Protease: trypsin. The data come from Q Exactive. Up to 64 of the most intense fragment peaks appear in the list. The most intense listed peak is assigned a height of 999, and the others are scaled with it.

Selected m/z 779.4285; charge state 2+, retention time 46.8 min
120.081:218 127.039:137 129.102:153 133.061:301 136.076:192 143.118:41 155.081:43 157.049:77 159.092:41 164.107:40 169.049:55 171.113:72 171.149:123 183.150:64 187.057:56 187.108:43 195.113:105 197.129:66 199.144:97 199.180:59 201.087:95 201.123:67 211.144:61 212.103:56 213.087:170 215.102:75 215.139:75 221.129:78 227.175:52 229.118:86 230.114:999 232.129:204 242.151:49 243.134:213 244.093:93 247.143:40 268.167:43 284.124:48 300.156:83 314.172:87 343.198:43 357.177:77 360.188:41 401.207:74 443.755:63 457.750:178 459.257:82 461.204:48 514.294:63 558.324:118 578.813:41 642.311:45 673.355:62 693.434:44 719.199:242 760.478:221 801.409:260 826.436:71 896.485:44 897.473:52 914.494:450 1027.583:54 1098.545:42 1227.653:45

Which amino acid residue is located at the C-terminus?
Residue: asparagine (N).

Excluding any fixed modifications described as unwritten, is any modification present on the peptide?
No, nothing to report.

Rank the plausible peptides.
SGSKVVDQLIEAVVN
Conf.: 99%

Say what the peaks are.
914.494 -> b9, 133.061 -> y1, 801.409 -> b8, 232.129 -> y2, 457.750 -> b9++, 558.324 -> b6, 314.172 -> y3-NH3, 300.156 -> internal EAV, 459.257 -> b5, 357.177 -> internal DQL, 215.102 -> y2-NH3, 401.207 -> b8++, 514.294 -> b10++, 673.355 -> b7, 1027.583 -> b10, 897.473 -> b9-NH3, 1227.653 -> b12, 896.485 -> b9-H2O, 578.813 -> b11++, 360.188 -> b4